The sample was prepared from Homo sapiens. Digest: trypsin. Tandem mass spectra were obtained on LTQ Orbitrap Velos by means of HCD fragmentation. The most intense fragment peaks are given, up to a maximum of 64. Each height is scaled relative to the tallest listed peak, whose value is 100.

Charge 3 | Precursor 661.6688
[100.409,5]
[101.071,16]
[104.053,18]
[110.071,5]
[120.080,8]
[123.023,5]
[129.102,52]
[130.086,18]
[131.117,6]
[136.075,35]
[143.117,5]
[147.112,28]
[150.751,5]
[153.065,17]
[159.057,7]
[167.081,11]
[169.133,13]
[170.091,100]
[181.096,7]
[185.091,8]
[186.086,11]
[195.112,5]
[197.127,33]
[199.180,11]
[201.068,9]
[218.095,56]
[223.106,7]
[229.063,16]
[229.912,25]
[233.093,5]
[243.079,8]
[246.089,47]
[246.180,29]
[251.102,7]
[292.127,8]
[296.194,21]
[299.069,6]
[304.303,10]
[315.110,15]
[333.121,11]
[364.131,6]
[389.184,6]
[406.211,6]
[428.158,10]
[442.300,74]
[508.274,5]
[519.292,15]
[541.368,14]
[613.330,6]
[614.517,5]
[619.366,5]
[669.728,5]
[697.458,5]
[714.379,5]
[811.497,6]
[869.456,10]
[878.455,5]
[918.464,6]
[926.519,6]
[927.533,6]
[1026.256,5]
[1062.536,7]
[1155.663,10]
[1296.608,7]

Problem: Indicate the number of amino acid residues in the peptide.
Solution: The peptide is 18 residues long.

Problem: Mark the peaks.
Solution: Imm-Q = 101.071, Imm-M = 104.053, Imm-F = 120.080, y1-H2O = 129.102, y1-NH3 = 130.086, Imm-Y = 136.075, y1 = 147.112, int(VP-CO) = 169.133, int(QG) = 186.086, int(VP) = 197.127, a2 = 218.095, int(SY-CO) = 223.106, b2-NH3 = 229.063, int(SY-H2O) = 233.093, b2 = 246.089, y2 = 246.180, int(SY) = 251.102, int(YQ) = 292.127, int(VVP) = 296.194, b3-H2O = 315.110, b3 = 333.121, y4 = 442.300, y5 = 541.368, y7 = 697.458, y8 = 811.497, y16++ = 869.456, y9 = 926.519, y9 isotope = 927.533, y11 = 1155.663

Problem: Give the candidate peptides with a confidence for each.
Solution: NMSYQGFTKDNGVVPVVK (prob. 99%)

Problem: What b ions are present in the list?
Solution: b2 and b3.

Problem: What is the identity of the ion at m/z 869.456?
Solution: The signal at m/z 869.456 is annotated y16++: the last 16 residues (SYQGFTKDNGVVPVVK), charge 2+.

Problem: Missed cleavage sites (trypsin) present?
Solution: Missed cleavage count: 1; located after K9.